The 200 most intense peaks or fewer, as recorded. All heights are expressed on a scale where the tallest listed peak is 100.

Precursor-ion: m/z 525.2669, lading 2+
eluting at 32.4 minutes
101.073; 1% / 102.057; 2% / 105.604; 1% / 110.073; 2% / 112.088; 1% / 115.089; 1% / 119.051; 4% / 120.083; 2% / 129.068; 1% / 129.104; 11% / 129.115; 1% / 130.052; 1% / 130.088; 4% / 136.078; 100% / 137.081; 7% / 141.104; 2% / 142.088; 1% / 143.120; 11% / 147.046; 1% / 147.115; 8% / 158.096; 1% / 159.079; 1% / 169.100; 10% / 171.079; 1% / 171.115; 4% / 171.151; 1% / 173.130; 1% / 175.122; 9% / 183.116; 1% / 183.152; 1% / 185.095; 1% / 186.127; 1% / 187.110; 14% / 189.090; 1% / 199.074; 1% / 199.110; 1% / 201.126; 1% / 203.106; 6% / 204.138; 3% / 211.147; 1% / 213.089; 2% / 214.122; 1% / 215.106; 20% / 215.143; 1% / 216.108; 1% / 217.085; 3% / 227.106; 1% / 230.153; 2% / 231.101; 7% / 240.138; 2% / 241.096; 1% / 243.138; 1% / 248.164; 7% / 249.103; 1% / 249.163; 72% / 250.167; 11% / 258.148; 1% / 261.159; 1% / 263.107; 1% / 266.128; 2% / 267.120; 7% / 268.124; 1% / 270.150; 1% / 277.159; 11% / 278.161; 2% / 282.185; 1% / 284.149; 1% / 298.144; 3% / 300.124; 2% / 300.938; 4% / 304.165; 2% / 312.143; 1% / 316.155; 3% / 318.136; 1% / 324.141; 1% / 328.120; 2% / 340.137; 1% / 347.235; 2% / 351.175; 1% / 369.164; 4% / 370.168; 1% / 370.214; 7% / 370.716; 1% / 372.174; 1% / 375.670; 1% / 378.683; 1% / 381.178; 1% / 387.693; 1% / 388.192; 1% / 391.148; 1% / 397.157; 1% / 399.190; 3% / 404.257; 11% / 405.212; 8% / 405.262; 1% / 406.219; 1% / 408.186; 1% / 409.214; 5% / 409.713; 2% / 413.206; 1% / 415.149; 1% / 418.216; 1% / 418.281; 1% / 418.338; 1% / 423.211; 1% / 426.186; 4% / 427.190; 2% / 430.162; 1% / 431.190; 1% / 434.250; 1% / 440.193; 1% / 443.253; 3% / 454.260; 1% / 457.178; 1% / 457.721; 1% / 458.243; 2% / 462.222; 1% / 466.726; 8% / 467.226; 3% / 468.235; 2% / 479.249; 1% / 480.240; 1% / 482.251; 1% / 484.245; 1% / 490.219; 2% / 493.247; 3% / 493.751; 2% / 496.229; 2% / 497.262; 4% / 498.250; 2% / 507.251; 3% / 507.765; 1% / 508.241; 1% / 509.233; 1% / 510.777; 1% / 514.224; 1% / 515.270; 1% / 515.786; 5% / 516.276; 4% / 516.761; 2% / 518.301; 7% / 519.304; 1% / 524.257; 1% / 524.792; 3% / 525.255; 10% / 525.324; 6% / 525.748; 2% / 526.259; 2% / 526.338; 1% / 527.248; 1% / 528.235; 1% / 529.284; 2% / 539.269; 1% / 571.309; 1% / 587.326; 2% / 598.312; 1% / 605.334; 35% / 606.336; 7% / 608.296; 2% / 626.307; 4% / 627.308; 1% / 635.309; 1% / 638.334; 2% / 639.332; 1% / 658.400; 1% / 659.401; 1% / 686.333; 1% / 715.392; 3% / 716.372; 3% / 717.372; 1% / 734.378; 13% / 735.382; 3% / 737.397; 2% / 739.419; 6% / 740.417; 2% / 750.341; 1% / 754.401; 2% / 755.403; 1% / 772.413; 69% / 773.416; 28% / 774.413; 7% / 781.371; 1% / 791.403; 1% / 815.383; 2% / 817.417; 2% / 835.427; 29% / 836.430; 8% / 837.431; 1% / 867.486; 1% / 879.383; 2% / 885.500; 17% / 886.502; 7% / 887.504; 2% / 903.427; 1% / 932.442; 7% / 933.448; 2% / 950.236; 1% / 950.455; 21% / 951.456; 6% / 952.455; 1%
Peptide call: VDTESLTER
Confidence: 99%
PTMs: none
Formula: C42H72N12O19
Calculated monoisotopic mass: 1048.5037 Da
Explained intensity: 27%
Protein: Penicillin-binding protein 2 (CNY62_01915, A0A291C174)
Neutral mass: 1048.519 Da
Order not shown by the fragments: none
Ions assigned: 102.057 immonium E, 112.088 immonium R-NH3, 129.115 immonium R, 158.096 y1-NH3, 175.122 y1, 187.110 a2, 215.106 b2, 216.108 b2 isotope, 298.144 b3-H2O, 300.124 int. TES-H2O, 304.165 y2, 316.155 b3, 318.136 int. TES, 388.192 y3-NH3, 405.212 y3, 406.219 y3 isotope, 409.214 y7-H2O++, 409.713 y7-H2O++ isotope, 418.216 y7++, 466.726 y8-H2O++, 467.226 y8-H2O++ isotope, 514.224 b5-H2O, 518.301 y4, 519.304 y4 isotope, 587.326 y5-H2O, 605.334 y5, 606.336 y5 isotope, 716.372 y6-H2O, 717.372 y6-H2O isotope, 734.378 y6, 735.382 y6 isotope, 817.417 y7-H2O, 835.427 y7, 836.430 y7 isotope, 837.431 y7 2nd isotope, 932.442 y8-H2O, 933.448 y8-H2O isotope, 950.455 y8, 951.456 y8 isotope, 952.455 y8 2nd isotope
Another precursor seems to contribute: AAPAPIAPGER/2 at m/z 525.30, with 240.138 b3, 458.243 y4, 529.284 y5, 739.419 y7

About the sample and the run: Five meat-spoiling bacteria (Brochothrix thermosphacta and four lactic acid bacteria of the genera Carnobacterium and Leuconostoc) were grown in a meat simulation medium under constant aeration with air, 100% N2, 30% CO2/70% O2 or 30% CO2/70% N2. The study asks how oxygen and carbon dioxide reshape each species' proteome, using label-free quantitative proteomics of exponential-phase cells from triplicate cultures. The sample: material: bacterial cells; medium: meat simulation medium; time: exponential growth phase. The protease here was trypsin. The peptide ions were fragmented by HCD; the mass spectrometer was Q Exactive HF-X.